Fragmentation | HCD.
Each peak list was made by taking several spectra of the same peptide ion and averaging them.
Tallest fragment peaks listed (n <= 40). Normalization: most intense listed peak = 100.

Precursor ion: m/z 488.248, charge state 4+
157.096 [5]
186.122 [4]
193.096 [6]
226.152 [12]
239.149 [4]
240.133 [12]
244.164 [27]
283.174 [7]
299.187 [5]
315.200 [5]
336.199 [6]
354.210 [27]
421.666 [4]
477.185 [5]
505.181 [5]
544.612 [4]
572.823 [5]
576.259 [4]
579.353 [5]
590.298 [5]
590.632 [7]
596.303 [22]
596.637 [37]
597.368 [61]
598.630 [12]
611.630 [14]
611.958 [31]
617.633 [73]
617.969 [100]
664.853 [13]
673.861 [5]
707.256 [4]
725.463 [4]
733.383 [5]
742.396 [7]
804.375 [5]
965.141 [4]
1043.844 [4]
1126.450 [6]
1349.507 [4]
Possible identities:
#1 VGYM[Oxidation]HW[Oxidation]YQQKPGKAPK	fairly confident
#2 VGYM[Oxidation]H[Oxidation]WYQQKPGKAPK	doubtful
PTMs: oxidation on M4 and oxidation on W6 | Intensity explained: 63% | Backbone bonds with an ion: 9 of 15
Peaks accounted for, assuming the first: 617.969: y15+++ isotope | 617.633: y15+++ | 597.368: y6 | 354.210: internal-QKP | 244.164: y2 | 598.630: y14+++ | 226.152: y2-H2O | 742.396: y12++ | 283.174: internal-KPG | 315.200: y3 | 673.861: y11++ | 505.181: internal-GYM[Oxidation]H | 157.096: b2 | 572.823: y10++ | 299.187: y6++ | 725.463: y7